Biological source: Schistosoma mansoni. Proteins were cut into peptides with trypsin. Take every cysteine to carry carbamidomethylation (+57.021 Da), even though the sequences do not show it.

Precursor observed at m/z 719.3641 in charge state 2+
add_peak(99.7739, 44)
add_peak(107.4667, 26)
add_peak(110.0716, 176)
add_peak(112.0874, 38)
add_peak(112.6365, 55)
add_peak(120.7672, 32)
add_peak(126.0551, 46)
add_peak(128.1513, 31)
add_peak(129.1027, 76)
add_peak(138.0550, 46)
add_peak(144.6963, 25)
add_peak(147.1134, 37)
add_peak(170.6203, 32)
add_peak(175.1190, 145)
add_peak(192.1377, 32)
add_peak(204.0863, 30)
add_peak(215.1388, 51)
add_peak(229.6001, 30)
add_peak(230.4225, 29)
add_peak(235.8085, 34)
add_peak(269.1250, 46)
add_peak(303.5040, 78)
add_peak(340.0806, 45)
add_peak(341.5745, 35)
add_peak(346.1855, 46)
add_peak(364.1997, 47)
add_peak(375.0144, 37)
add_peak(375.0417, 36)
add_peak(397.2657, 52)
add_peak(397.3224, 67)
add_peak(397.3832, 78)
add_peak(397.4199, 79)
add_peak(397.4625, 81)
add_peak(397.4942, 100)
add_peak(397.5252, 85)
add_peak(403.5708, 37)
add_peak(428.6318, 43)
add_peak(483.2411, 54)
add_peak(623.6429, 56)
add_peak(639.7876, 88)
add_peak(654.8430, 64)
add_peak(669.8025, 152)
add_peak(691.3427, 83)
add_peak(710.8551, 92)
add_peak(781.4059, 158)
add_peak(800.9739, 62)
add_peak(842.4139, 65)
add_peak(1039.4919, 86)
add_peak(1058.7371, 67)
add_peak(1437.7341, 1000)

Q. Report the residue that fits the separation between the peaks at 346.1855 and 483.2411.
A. Delta = 137.0556; match: histidine (H) (residue mass 137.0589).

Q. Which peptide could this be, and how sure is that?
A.
  ELREEANLHGNR - confident

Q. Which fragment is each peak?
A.
175.1190 → y1
346.1855 → y3
483.2411 → y4
781.4059 → y7
1039.4919 → y9
654.8430 → y11 2+
215.1388 → a2
710.8551 → precursor-NH3 2+
110.0716 → H immonium
112.0874 → R-NH3 immonium